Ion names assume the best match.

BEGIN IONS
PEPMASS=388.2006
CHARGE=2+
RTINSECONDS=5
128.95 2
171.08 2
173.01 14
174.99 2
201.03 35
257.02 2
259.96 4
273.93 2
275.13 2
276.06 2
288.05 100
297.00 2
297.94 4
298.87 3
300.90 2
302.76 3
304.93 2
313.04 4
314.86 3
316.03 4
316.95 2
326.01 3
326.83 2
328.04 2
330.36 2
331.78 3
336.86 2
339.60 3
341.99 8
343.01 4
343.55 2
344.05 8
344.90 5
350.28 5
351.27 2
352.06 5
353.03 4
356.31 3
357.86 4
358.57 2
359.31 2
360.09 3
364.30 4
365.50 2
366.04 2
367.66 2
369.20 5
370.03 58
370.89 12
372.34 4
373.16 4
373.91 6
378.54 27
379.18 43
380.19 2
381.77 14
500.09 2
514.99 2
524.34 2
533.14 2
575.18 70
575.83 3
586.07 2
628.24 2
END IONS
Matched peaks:
mz,ion
174.99,y1 +R
276.06,y2 +T
575.18,y5 +AEV
288.05,y5^2
201.03,b2 +EA
500.09,b5 +AEV
173.01,a2
379.18,precursor-H2O^2
Hits:
1. EAAEVTR - 0.25
Neutral mass: 774.387 Da

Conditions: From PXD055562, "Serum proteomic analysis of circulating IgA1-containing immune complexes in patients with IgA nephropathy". Organism: Homo sapiens. The proteins underwent trypsin digestion. MS used: LTQ Orbitrap Velos. Fragment masses are of low resolution, good to about 0.5 m/z.